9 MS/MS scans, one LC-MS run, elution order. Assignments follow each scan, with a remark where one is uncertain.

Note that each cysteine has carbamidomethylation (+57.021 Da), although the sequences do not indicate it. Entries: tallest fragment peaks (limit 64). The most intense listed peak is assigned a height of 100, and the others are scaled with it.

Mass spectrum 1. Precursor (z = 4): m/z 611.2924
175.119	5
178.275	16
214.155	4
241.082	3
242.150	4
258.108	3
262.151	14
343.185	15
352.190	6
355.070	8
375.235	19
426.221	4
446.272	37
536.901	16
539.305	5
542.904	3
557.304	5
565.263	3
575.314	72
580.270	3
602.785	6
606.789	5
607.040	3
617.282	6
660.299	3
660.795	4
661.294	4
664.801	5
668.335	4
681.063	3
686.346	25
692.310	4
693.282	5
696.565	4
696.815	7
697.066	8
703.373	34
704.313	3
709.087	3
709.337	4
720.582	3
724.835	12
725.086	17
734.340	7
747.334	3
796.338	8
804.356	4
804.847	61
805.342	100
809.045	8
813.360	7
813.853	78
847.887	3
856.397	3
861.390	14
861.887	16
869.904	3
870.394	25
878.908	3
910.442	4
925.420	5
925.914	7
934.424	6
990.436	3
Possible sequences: {"QIN[Deamidated]EHSQDRVESSDIQEALSR": "fair", "Q[Deamidated]INEHSQDRVESSDIQEALSR": "speculative"}
Protein match: DNA replication licensing factor MCM4 (MCM4, P30665)
Fragment assignments for the leading candidate: b(14)-NH3²⁺ 805.342, b(14)²⁺ 813.853, y(5) 575.314, b(14)-H2O²⁺ 804.847, y(4) 446.272, y(6) 703.373, y(6)-NH3 686.346, b(15)²⁺ 870.394, y(3) 375.235, b(15)-NH3²⁺ 861.887, y(6)-H2O²⁺ 343.185, y(2) 262.151, b(15)-H2O²⁺ 861.390, b(16)-NH3²⁺ 925.914, y(19)³⁺ 734.340, y(6)²⁺ 352.190, b(16)²⁺ 934.424, b(16)-H2O²⁺ 925.420, prec-H2O⁴⁺ 606.789, y(1) 175.119, y(5)-H2O 557.304, b(6)-NH3 693.282, a(2) 214.155, b(11)-NH3²⁺ 13C 661.294, b(11)-NH3²⁺ 660.795, b(2) 242.150, y(16)²⁺ 910.442, b(11)-H2O²⁺ 660.299, prec-NH3⁴⁺ 607.040, b(12)-NH3²⁺ 704.313, b(14)³⁺ 542.904, b(17)-NH3²⁺ 990.436, b(13)-H2O²⁺ 747.334, QE internal 258.108

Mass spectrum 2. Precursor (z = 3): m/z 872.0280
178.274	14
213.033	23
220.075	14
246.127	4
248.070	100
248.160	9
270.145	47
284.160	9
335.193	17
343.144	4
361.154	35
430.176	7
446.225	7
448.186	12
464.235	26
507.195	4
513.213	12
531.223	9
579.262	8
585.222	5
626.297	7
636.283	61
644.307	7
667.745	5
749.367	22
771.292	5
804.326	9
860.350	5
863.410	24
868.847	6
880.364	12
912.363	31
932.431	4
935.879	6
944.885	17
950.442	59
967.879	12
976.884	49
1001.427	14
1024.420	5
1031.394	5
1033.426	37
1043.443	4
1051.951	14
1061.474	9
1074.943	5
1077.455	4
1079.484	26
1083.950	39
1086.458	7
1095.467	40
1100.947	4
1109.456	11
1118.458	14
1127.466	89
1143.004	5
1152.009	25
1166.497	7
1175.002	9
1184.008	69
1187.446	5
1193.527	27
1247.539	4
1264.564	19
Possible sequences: {"SCLSTIESESSM[Oxidation]ANESNIGDESTK and a sodium ion in place of a proton (+21.982 Da), position not fixed by the fragments": "good"}
Protein match: Minichromosome maintenance protein 5 (MCM5, P29496)
Fragment assignments: b(2) 248.070, y(21)²⁺ 1127.466, y(22)²⁺ 1184.008, y(6) 636.283, y(9) 950.442, y(18)²⁺ 976.884, y(21)-CH4SO²⁺ 1095.467, y(20)²⁺ 1083.950, y(19)²⁺ 1033.426, b(3) 361.154, y(17)²⁺ 912.363, y(11) 1193.527, y(4) 464.235, y(10) 1079.484, y(22)-CH4SO²⁺ 1152.009, y(8) 863.410, y(7) 749.367, y(12) 1264.564, y(3) 335.193, y(18)-CH4SO²⁺ 944.885, a(2) 220.075, y(21)-H2O²⁺ 1118.458, y(20)-CH4SO²⁺ 1051.951, y(19)-CH4SO²⁺ 1001.427, b(4) 448.186, y(18)-H2O²⁺ 967.879, y(17)-CH4SO²⁺ 880.364, y(22)-H2O²⁺ 1175.002, y(2) 248.160, y(10)-H2O 1061.474, b(5)-H2O 531.223, y(5) 579.262, y(4)-H2O 446.225, b(6)-H2O 644.307, b(4)-H2O 430.176, y(16)²⁺ 868.847, y(20)-H2O²⁺ 1074.943, y(19)-H2O²⁺ 1024.420, y(9)-H2O 932.431, y(12)-NH3 1247.539, b(3)-H2O 343.144

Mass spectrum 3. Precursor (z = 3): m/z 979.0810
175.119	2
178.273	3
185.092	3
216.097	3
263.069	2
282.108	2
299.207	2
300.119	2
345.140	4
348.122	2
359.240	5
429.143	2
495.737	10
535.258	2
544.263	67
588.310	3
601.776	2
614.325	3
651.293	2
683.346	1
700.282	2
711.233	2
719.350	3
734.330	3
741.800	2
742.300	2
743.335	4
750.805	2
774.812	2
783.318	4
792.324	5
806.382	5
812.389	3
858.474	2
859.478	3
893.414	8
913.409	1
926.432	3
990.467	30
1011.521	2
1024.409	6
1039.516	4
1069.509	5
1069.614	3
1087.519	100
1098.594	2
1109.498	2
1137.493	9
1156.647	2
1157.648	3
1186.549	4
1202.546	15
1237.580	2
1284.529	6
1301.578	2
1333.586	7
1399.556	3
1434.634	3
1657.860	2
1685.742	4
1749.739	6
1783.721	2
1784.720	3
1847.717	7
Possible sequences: {"TNEIRS[Phospho]ENLM[Oxidation]DTTMDPPSSMNDALR via the M+1 peak": "firm"}
Molecular formula: C113H189N34O49PS3
Protein match: DNA replication licensing factor MCM7 (MCM7, P38132)
Fragment assignments: y(10) 1087.519, y(10)²⁺ 544.263, y(9) 990.467, y(11) 1202.546, y(9)²⁺ 495.737, b(9) 1137.493, y(8) 893.414, b(15) 1847.717, y(12) 1333.586, b(8) 1024.409, b(15)-H3PO4 1749.739, b(10) 1284.529, y(3) 359.240, y(7) 806.382, b(13)-H2O²⁺ 792.324, y(10)-H2O 1069.509, b(9)-H3PO4 1039.516, b(3) 345.140, b(10)-H3PO4 1186.549, y(13) 1434.634, b(11) 1399.556, PS internal 185.092, b(2) 216.097, y(5) 588.310, b(5) 614.325, y(6) 719.350, b(15)-CH4SO 13C 1784.720, b(8)-H3PO4 926.432, b(7)-H3PO4 812.389, M[Oxidation]D internal 263.069, y(1) 175.119, TMD internal 348.122, a(9) 1109.498, b(15)-CH4SO 1783.721, b(11)-H3PO4²⁺ 651.293, b(11)-H3PO4 1301.578, y(11)²⁺ 601.776, b(12)²⁺ 750.805, b(11)²⁺ 700.282, b(12)-H2O²⁺ 13C 742.300, y(10)-H2O²⁺ 535.258, b(12)-H2O²⁺ 741.800, b(6)-H3PO4 683.346

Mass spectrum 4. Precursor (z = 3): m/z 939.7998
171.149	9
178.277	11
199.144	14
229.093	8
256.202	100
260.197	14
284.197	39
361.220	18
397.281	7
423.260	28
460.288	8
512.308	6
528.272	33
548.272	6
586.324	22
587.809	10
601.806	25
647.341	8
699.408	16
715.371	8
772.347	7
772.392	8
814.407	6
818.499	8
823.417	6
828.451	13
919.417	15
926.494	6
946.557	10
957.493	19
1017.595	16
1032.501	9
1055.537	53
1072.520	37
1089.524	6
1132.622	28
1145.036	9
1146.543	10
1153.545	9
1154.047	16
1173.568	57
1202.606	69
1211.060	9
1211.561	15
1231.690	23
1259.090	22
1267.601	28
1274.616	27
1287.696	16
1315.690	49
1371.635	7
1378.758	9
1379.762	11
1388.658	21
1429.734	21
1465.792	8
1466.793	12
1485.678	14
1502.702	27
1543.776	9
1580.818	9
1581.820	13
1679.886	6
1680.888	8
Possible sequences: {"K[Acetyl]ILDEREEFINNTTDEELYYIK": "good"}
Molecular formula: C126H193N29O44
Protein match: DNA replication licensing factor MCM4 (MCM4, P30665)
Fragment assignments: a(2) 256.202, b(9) 1202.606, y(9) 1173.568, b(8) 1055.537, b(10) 1315.690, b(2) 284.197, y(8) 1072.520, b(8)²⁺ 528.272, y(20)²⁺ 1267.601, y(3) 423.260, y(12) 1502.702, y(10) 1274.616, b(9)²⁺ 601.806, y(4) 586.324, y(20)-NH3²⁺ 1259.090, y(11) 1388.658, b(11) 1429.734, y(7) 957.493, y(5) 699.408, y(18)²⁺ 13C 1154.047, a(10) 1287.696, y(19)²⁺ 13C 1211.561, y(2) 260.197, y(12)-NH3 1485.678, b(3)²⁺ 199.144, y(6) 828.451, b(12) 1543.776, y(19)²⁺ 1211.060, y(18)-NH3²⁺ 1145.036, y(18)²⁺ 1153.545, b(11)²⁺ 715.371, NN internal 229.093, b(12)²⁺ 772.392, b(3) 397.281, y(11)-NH3 1371.635, b(13)-NH3²⁺ 814.407, b(7) 926.494, b(4) 512.308

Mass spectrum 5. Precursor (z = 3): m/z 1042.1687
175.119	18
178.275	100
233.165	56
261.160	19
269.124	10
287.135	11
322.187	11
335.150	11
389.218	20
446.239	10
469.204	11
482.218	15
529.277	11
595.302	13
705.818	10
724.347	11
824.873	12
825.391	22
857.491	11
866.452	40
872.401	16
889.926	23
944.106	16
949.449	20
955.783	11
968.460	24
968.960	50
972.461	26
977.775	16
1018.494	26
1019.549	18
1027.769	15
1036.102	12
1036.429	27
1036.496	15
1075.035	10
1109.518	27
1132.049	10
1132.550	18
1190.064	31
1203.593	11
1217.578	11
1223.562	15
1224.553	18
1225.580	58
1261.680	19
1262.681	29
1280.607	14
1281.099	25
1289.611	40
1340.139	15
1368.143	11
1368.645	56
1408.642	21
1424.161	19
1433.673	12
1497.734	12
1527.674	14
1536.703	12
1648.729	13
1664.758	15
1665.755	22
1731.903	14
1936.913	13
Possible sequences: {"FLQGTQADDLVSAIQ[Deamidated]QNANHFTELFCR": "good", "FLQGTQADDLVSAIQQ[Deamidated]NANHFTELFCR": "speculative"}
Molecular formula: C136H206N38O45S
Protein match: DNA replication licensing factor MCM7 (MCM7, P38132)
Fragment assignments for the leading candidate: y(21)²⁺ 1225.580, a(2) 233.165, y(24)²⁺ 1368.645, y(16)²⁺ 968.960, y(22)²⁺ 1289.611, y(20)²⁺ 1190.064, y(8) 1109.518, y(17)²⁺ 1018.494, y(7) 972.461, y(22)-NH3²⁺ 1281.099, y(14)²⁺ 889.926, y(13) 1665.755, y(6) 825.391, y(11) 1408.642, b(3) 389.218, b(2) 261.160, y(25)-NH3²⁺ 1424.161, y(1) 175.119, y(19)²⁺ 1132.550, y(23)²⁺ 1340.139, prec-NH3³⁺ 1036.496, y(3) 482.218, y(9) 1223.562, y(22)-H2O²⁺ 1280.607, y(16) 1936.913, y(4) 595.302, y(13)-NH3 1648.729, y(13)-NH3²⁺ 824.873, y(12) 1536.703, QGT internal 287.135, y(2) 335.150, b(5)-H2O 529.277, y(5) 724.347, QGT-H2O internal 269.124, b(4) 446.239, y(18)²⁺ 1075.035

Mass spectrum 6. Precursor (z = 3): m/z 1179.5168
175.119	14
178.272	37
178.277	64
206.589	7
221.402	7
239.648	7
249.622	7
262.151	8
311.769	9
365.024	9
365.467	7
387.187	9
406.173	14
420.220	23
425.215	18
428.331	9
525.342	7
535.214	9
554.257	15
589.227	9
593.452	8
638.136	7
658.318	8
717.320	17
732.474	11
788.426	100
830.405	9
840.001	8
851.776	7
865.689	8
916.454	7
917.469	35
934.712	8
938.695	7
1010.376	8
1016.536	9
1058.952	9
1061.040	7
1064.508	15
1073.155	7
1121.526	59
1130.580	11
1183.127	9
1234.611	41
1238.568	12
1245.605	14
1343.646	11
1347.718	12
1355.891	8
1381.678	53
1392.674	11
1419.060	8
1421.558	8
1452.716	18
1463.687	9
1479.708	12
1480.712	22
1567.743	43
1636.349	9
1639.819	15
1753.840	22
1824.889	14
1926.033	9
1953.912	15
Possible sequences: {"LPNVS[Phospho]SAGQDDEQQQS[Phospho]VISFDNVEPGTISTGR via the M+1 peak": "tentative", "LPNVSS[Phospho]AGQDDEQQQS[Phospho]VISFDNVEPGTISTGR via the M+1 peak": "speculative", "LPNVS[Phospho]S[Phospho]AGQDDEQQQSVISFDNVEPGTISTGR via the M+1 peak": "speculative"}
Protein match: DNA replication licensing factor MCM3 (MCM3, P24279)
Fragment assignments for the leading candidate: y(8) 788.426, y(9) 917.469, y(4) 420.220, y(14) 13C 1480.712, y(1) 175.119, y(12) 1245.605, y(14) 1479.708, y(11) 1130.580, y(13) 1392.674, y(10) 1016.536, b(13) 1421.558

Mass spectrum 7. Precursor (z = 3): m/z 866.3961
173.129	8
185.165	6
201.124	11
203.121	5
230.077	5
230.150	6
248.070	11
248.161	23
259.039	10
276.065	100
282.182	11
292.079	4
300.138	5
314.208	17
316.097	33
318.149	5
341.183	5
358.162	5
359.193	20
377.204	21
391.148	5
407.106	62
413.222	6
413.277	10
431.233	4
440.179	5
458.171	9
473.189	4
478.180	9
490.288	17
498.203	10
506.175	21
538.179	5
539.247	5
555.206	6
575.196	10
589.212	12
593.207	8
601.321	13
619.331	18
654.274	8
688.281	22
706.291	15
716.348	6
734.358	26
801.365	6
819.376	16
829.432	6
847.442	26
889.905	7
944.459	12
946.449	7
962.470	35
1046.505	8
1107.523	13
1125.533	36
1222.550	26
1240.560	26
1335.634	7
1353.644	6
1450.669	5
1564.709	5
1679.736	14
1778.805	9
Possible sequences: {"DCMVSLIVDNN[Ammonia-loss]LDYDLDEIETK": "tentative", "DCMVSLIVDN[Ammonia-loss]NLDYDLDEIETK": "speculative"}
Fragment assignments for the leading candidate: b(2) 276.065, b(3) 407.106, y(9) 1125.533, y(8) 962.470, y(10) 1240.560, y(10)-H2O 1222.550, y(7) 847.442, y(6) 734.358, y(2) 248.161, b(6)-H2O 688.281, b(4) 506.175, y(3) 377.204, y(3)-H2O 359.193, y(5) 619.331, y(4) 490.288, SLI internal 314.208, b(7) 819.376, b(6) 706.291, y(14) 1679.736, y(5)-H2O 601.321, y(9)-H2O 1107.523, y(8)-H2O 944.459, SL internal 201.124, a(2) 248.070, VSLI internal 413.277, b(5)-H2O 575.196, y(15) 1778.805, a(4) 478.180, b(5) 593.207, SL-CO internal 173.129, y(18)²⁺ 1046.505, y(16)²⁺ 946.449, y(11)-H2O 1335.634, y(15)²⁺ 889.905, b(7)-H2O 801.365, y(7)-H2O 829.432, y(6)-H2O 716.348, y(11) 1353.644, y(2)-H2O 230.150, y(13) 1564.709, CMV internal 391.148, DNN[Ammonia-loss]L internal 440.179, y(12) 1450.669, LDE internal 358.162, DN internal 230.077, MVS internal 318.149, MVS-H2O internal 300.138, DLDE internal 473.189, CM internal 292.079, MVSL internal 431.233

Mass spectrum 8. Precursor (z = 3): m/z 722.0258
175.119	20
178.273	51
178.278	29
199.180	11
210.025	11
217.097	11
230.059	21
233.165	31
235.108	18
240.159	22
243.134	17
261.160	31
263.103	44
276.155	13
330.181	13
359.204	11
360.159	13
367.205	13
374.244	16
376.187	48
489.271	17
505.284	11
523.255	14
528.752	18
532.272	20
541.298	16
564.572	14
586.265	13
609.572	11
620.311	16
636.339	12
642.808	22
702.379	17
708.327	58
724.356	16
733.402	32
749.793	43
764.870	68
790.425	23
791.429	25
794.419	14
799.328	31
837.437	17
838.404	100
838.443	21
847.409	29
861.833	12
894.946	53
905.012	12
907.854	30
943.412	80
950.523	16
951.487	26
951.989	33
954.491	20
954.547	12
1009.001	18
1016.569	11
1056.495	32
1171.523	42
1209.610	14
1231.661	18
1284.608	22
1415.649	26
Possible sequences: {"FDILFLMLDIPSRDD[Dehydrated]DEK": "speculative", "FDILFLMLDIPSRDDD[Dehydrated]EK": "speculative", "FDILFLMLDIPSRD[Dehydrated]DDEK": "speculative", "FDILFLMLDIPS[Dehydrated]RDDDEK": "speculative"}
Protein match: DNA replication licensing factor MCM7 (MCM7, P38132)
Fragment assignments for the leading candidate: y(14)²⁺ 838.404, y(8) 943.412, y(13)²⁺ 764.870, y(12)²⁺ 708.327, y(15)²⁺ 894.946, b(3) 376.187, b(2) 263.103, y(10) 1171.523, y(16)²⁺ 13C 951.989, y(9) 1056.495, LF-CO internal 233.165, LF internal 261.160, y(16)²⁺ 951.487, y(12) 1415.649, y(11) 1284.608, y(11)²⁺ 642.808, y(17)²⁺ 1009.001, y(9)²⁺ 528.752, a(2) 235.108, b(4) 489.271, ILF internal 374.244, y(2) 276.155, MLD internal 360.159, y(10)²⁺ 586.265, b(5) 636.339, LFLM internal 505.284

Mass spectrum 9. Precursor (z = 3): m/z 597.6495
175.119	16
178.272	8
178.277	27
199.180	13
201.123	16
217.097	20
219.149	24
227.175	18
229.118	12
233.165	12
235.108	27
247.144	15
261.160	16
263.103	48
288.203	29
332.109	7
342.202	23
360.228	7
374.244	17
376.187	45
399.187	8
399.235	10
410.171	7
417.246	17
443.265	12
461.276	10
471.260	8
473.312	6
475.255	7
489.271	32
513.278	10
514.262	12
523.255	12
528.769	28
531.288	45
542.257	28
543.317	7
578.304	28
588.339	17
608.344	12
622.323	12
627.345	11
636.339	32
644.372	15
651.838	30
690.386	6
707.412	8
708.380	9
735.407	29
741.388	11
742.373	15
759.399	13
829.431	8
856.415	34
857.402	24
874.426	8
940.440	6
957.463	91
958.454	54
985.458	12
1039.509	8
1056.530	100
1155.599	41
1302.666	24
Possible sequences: {"FDLLFVVT[Dehydrated]DDINEIR": "fair", "FDLLFVVTD[Dehydrated]DINEIR": "speculative"}
Protein match: DNA replication licensing factor MCM3 (MCM3, P24279)
Fragment assignments for the leading candidate: y(9) 1056.530, y(8) 957.463, b(2) 263.103, y(4) 531.288, b(3) 376.187, y(10) 1155.599, y(7)-H2O 856.415, b(5) 636.339, b(4) 489.271, y(11)²⁺ 651.838, y(2) 288.203, b(6) 735.407, y(10)²⁺ 578.304, y(9)²⁺ 528.769, a(2) 235.108, FV-CO internal 219.149, y(7)-NH3 857.402, y(11) 1302.666, DLL internal 342.202, LL internal 227.175, LLF internal 374.244, y(3) 417.246, y(1) 175.119, LF internal 261.160, DL-CO internal 201.123, FV internal 247.144, y(6)-NH3 742.373, y(5) 644.372, y(6) 759.399, LL-CO internal 199.180, DL internal 229.118, a(5) 608.344, y(4)-NH3 514.262, LF-CO internal 233.165, y(5)-NH3 627.345, y(6)-H2O 741.388, y(4)-H2O 513.278, y(3)-H2O 399.235, a(4) 461.276, y(12)²⁺ 708.380, b(4)-H2O 471.260, y(7) 874.426, a(6) 707.412, y(9)-NH3 1039.509, LFV internal 360.228, LLFV internal 473.312, y(8)-NH3 940.440

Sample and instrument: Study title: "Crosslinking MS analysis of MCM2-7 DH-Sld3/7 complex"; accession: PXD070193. Material from Saccharomyces cerevisiae was analysed. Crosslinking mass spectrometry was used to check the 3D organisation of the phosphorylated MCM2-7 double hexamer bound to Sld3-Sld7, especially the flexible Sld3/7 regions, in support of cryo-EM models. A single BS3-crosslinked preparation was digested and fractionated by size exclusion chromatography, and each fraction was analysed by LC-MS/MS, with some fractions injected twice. Conditions of this sample: run type: fraction series; material: purified MCM2-7 double hexamer-Sld3/Sld7 protein complex; treatment: BS3 crosslinking; dose: 5 mM BS3; extract: tryptic peptides, size exclusion enriched crosslinked peptides; fraction: SEC fraction 8. Cleavage enzyme: trypsin. Source instrument: Orbitrap Fusion Lumos.